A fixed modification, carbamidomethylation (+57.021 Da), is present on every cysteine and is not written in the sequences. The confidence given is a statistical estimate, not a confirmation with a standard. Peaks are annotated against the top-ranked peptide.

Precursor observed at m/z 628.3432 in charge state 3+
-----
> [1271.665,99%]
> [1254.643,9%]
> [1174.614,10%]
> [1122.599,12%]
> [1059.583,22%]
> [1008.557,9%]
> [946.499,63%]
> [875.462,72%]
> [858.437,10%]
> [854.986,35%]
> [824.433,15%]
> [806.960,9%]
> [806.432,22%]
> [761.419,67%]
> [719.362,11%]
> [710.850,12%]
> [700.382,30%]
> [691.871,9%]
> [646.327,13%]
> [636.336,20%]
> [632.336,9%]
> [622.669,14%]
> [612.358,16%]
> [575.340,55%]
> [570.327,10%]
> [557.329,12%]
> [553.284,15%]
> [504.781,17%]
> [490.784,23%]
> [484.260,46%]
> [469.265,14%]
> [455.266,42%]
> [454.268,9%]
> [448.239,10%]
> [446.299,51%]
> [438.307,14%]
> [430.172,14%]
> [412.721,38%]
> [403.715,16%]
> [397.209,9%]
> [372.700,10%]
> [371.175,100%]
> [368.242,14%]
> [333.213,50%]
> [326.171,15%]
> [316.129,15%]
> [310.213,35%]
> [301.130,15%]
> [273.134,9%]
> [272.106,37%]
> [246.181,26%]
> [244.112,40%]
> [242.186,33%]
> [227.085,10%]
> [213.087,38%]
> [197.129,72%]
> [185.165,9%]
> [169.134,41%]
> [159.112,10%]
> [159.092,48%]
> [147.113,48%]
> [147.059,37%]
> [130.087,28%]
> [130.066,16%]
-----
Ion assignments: y1 at 147.11, y2 at 246.18, y3 at 333.21, y4 at 446.30, y5 at 575.34, y6 at 761.42, y7 at 875.46, y8 at 946.50, y9 at 1059.58, y10 at 1174.61, y11 at 1271.67, y11^2+ at 636.34, y12^2+ at 700.38, y15^2+ at 854.99, y15^3+ at 570.33, b2 at 272.11, b3 at 371.18, b4 at 484.26, b5 at 612.36, b7 at 824.43, b7^2+ at 412.72, b8^2+ at 469.27, b9 at 1008.56, b9^2+ at 504.78, b10 at 1122.60, b12^2+ at 719.36, y1-NH3 at 130.09, y5-H2O at 557.33, y6-NH3^2+ at 372.70, y7-NH3 at 858.44, y11-NH3 at 1254.64, y12-NH3^2+ at 691.87, b7-H2O^2+ at 403.72, b10-NH3^2+ at 553.28, b11-NH3^2+ at 646.33, b12-NH3^2+ at 710.85, a1 at 147.06, a2 at 244.11, prec-NH3^3+ at 622.67, int. PV-CO at 169.13, int. PV at 197.13, int. PD at 213.09, int. IK at 242.19, int. NW-CO at 273.13, int. NW at 301.13, int. PVI at 310.21, int. WE at 316.13, int. PDI at 326.17, int. PDIA at 397.21, int. NWE at 430.17, int. PVIK at 438.31, int. IKPD at 454.27, Imm-W at 159.09
Ranked matches:
- (+43.01)-MPVIKPDIANWELSVK (confidence 0.70)
Measured neutral mass: 1882.008 Da

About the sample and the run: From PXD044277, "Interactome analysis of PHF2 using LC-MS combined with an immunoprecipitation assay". The material is from Homo sapiens. For digestion, trypsin was used. Instrument: Q Exactive (fragmentation by HCD).